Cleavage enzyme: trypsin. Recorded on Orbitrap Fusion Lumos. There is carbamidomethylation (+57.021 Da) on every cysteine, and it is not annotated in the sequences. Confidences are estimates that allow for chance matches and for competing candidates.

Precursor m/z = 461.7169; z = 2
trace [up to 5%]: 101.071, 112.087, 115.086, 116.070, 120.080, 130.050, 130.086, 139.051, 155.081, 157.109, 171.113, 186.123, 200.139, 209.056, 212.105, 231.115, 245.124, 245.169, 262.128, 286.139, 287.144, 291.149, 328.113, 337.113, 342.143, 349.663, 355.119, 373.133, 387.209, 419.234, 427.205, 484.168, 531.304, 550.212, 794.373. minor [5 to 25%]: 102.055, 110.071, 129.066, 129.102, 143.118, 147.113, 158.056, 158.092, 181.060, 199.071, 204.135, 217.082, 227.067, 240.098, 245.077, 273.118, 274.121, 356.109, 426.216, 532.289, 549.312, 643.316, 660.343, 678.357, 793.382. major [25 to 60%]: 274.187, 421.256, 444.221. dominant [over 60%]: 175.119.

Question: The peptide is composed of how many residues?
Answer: 7 residues in total.

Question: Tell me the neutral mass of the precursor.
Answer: 921.419 Da = 2 × (m/z − 1.00728).

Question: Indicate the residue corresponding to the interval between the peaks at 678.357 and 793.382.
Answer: Gap of 115.025 observed, consistent with residue mass 115.027 for aspartate (D).

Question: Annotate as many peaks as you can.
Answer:
Q immonium: 101.071
a(1): 102.055
R-17 immonium: 112.087
F immonium: 120.080
y(1)-18: 157.109
y(1)-17: 158.092
y(1): 175.119
a(2): 217.082
b(2)-18: 227.067
b(2): 245.077
y(2): 274.187
b(3)-18: 356.109
internal DEQ: 373.133
y(3): 421.256
b(4)-18: 484.168
y(4)-18: 531.304
y(4)-17: 532.289
y(4): 549.312
y(5)-18: 660.343
y(5): 678.357
y(6): 793.382

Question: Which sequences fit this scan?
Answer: EDEQFVR
Assignment confidence: 99%
Alternatives: none

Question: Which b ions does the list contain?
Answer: b2.

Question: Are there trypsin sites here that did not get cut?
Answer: The peptide contains none.

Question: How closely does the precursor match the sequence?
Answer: Compared with the calculated m/z (461.7169), the error amounts to 0.0 ppm.